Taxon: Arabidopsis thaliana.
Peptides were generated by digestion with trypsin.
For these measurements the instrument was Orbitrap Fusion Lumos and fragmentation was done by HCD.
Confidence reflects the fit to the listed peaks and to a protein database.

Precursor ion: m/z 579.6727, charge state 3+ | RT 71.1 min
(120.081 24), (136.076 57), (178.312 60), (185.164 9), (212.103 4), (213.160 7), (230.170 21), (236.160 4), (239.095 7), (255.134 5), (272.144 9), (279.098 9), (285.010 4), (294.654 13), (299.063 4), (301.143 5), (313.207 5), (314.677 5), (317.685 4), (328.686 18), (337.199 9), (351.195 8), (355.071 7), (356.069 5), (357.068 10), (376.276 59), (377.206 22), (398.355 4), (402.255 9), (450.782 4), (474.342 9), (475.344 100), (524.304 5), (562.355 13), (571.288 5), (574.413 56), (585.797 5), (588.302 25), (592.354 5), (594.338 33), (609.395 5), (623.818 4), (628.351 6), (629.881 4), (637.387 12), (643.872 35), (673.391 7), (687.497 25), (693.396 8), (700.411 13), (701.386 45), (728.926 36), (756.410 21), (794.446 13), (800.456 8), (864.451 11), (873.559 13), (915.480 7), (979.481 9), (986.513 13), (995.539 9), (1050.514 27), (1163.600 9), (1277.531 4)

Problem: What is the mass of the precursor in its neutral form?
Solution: Neutral mass = 3 × (m/z − 1.00728) = 1735.996 Da.

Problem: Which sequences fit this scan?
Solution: [TMT6plex]-M[Oxidation]PNIYN[Deamidated]ALVVK[TMT6plex]
P(correct): 99%

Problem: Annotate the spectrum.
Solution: y2 (475.344), y1 (376.276), immonium Y (136.076), y3 (574.413), b4 (701.386), b7 (1050.514), y4 (687.497), b3 (588.302), b1 (377.206), cleaved tag (230.170), b7-64 (986.513), y6 (873.559), b4-64 (637.387), b5 (864.451), b6 (979.481), internal-LV-28 (185.164), internal-YN[Deamidated] (279.098), b8 (1163.600), b5-64 (800.456), b6-64 (915.480), internal-LV (213.160), a4 (673.391), b3-64 (524.304), internal-PN (212.103)